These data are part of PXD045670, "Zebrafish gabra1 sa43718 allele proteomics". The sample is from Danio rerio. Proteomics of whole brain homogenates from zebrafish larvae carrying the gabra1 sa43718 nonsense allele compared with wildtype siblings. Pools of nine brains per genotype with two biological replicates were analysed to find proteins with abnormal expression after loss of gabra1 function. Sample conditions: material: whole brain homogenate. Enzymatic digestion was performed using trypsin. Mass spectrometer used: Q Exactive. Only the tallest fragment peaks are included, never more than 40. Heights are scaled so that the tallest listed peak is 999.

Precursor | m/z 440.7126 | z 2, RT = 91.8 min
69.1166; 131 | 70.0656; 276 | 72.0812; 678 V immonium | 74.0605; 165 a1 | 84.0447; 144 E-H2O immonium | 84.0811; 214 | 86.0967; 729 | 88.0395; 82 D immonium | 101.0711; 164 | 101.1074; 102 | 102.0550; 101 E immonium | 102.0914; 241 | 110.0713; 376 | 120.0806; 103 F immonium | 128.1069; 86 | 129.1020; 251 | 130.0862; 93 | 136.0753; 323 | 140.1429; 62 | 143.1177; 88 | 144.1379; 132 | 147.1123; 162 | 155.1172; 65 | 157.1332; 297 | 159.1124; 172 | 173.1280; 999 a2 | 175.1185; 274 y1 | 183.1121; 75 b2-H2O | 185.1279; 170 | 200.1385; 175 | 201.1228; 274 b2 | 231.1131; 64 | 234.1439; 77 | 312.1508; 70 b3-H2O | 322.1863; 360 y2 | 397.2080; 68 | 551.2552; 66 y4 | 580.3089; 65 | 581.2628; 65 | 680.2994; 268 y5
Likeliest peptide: TVENDFR
Estimated confidence: 0.99
Calculated mass: 879.4086 Da
Backbone bonds with an ion: 4 of 6
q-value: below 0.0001
From protein: Aggrecan core protein isoform X1 (acana, A0AC58G0T4)
Protein's organism: Danio rerio
Order not fixed by the main ion series: T1-V2, N4-D5